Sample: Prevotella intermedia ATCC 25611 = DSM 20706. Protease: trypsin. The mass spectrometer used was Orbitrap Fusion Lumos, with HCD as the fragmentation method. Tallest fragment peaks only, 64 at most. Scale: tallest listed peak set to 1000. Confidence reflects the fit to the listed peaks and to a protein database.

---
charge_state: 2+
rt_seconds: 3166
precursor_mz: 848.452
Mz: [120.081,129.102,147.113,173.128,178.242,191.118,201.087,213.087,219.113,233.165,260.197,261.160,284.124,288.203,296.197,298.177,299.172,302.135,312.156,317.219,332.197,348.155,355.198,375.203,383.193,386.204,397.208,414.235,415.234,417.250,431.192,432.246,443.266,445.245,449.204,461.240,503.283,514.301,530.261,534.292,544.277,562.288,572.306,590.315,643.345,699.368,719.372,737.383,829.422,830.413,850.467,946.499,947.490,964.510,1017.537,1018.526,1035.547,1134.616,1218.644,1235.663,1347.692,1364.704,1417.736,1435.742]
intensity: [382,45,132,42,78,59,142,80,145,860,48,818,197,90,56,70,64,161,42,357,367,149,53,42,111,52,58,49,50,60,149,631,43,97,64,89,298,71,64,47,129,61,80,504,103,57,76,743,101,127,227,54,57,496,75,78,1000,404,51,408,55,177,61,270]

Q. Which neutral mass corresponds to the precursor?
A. It comes to 1694.889 Da, via (m/z − 1.00728) × 2.

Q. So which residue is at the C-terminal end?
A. Lysine (K).

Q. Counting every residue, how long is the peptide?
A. 16 residues long.

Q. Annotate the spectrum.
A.
ion	m/z
immonium F	120.08
y1-H2O	129.10
y1	147.11
internal FA-CO	191.12
internal AE	201.09
internal FA	219.11
a2	233.17
y2	260.20
b2	261.16
internal AET-H2O	284.12
internal ANI	299.17
internal AET	302.14
y3	317.22
b3	332.20
internal FAE	348.16
internal NIF	375.20
internal TVAN	386.20
y4-H2O	414.24
y4	432.25
internal FAET	449.20
b4	461.24
y5	503.28
a5	534.29
b5-H2O	544.28
b5	562.29
y6-H2O	572.31
y6	590.32
b6-H2O	643.35
y7-H2O	719.37
y7	737.38
y8	850.47
y9-H2O	946.50
y9-NH3	947.49
y9	964.51
y10-H2O	1017.54
y10-NH3	1018.53
y10	1035.55
y11	1134.62
y12-NH3	1218.64
y12	1235.66
y13-NH3	1347.69
y13	1364.70
y14-H2O	1417.74
y14	1435.74

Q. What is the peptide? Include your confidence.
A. {"LFAETVANIFSAN(deam)GIK": 0.99}

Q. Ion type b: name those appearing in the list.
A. b2, b3, b4 and b5.

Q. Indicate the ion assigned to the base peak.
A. The peak at m/z 1035.547 belongs to y10, i.e. the last 10 residues (ANIFSANGIK), charge 1+.